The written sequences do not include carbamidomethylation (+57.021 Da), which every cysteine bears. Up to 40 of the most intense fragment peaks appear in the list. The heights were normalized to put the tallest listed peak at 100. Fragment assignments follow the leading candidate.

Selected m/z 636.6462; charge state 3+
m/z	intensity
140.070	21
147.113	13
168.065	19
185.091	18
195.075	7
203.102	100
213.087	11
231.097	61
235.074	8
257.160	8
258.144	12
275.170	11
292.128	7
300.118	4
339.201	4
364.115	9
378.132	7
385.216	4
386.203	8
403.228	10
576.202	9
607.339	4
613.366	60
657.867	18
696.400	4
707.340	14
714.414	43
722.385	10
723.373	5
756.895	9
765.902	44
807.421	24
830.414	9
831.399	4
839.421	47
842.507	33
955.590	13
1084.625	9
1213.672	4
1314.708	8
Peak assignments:
147.113 → y1
275.170 → y2
403.228 → y3
613.366 → y5
714.414 → y6
842.507 → y7
955.590 → y8
1084.625 → y9
1213.672 → y10
607.339 → y10^2
1314.708 → y11
657.867 → y11^2
722.385 → y12^2
765.902 → y13^2
839.421 → y14^2
231.097 → b2
378.132 → b3
257.160 → y2-H2O
258.144 → y2-NH3
385.216 → y3-H2O
386.203 → y3-NH3
696.400 → y6-H2O
756.895 → y13-H2O^2
807.421 → y14-CH4SO^2
830.414 → y14-H2O^2
213.087 → b2-H2O
576.202 → b5-H2O
203.102 → a2
235.074 → internal-M(+15.99)S
339.201 → internal-PLQ
364.115 → internal-EM(+15.99)S
First choice: TEM(+15.99)SETEEIKTPLQQK (confidence 99%)
Modified residues: oxidation on M3 | Elemental formula: C79H134N20O32S | Monoisotopic mass: 1906.9194 Da | Explained intensity: 86% | Taxon: Nasonia vitripennis | Stretches of unproven order: T1-E2, P12-L13

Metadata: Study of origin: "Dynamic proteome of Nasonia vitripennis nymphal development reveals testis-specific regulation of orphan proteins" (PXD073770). Species: Nasonia vitripennis. Proteins were cut into peptides with trypsin. Which instrument? Q Exactive HF.